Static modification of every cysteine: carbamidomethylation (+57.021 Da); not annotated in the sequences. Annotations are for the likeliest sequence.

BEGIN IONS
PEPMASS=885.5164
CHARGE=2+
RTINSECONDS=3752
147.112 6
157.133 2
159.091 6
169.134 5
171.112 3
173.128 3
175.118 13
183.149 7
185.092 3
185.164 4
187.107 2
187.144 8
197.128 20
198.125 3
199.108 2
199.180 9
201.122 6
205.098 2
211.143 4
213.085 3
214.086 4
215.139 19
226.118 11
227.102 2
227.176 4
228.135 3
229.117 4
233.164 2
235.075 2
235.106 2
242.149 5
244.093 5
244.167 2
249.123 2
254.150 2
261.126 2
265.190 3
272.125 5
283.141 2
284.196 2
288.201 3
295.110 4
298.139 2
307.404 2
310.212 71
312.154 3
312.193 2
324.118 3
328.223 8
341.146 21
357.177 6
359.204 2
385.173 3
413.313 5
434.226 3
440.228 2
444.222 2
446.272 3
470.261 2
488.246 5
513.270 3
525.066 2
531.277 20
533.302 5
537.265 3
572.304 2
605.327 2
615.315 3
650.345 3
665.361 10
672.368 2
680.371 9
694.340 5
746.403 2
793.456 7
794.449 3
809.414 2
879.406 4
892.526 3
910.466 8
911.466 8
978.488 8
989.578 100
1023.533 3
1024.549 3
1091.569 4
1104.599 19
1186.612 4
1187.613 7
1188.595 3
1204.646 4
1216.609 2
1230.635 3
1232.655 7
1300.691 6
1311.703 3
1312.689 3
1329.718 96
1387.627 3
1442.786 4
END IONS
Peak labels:
- 175.118: y(1) +R
- 288.201: y(2) +L
- 446.272: y(4) +GT
- 533.302: y(5) +S
- 680.371: y(6) +F
- 793.456: y(7) +L
- 892.526: y(8) +V
- 989.578: y(9) +P
- 1104.599: y(10) +D
- 1232.655: y(11) +Q
- 1329.718: y(12) +P
- 665.361: y(12)²⁺
- 1442.786: y(13) +I
- 215.139: b(2) +LT
- 328.223: b(3) +I
- 1311.703: y(12)-H2O
- 1312.689: y(12)-NH3
- 197.128: b(2)-H2O
- 310.212: b(3)-H2O
- 187.144: a(2)
- 183.149: int(IP-CO)
- 185.092: int(DP-CO)
- 198.125: int(PQ-CO)
- 199.180: int(II-CO)
- 211.143: int(IP)
- 213.085: int(DP)
- 226.118: int(PQ)
- 227.176: int(II)
- 235.106: int(FS)
- 244.093: int(QD)
- 312.154: int(DPV)
- 341.146: int(PQD)
- 537.265: int(PQDPV)
Possible peptides:
  LTIIPQDPVLFSGTLR 0.99
Elemental formula: C82H136N20O23 | Calculated monoisotopic mass: 1769.0087 Da | Mass error: +5.4 ppm | Backbone bonds with an ion: 13 of 15 | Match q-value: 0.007 | Observed mass: 1769.018 Da | Order not shown by the fragments: L1-T2, G13-T14

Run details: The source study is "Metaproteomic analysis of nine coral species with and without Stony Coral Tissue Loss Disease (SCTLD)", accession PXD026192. The sample: organism: Meandrina meandrites; material: coral nubbin (tissue with skeleton). The enzyme used for digestion was trypsin. The measurements were made on Orbitrap Fusion Lumos.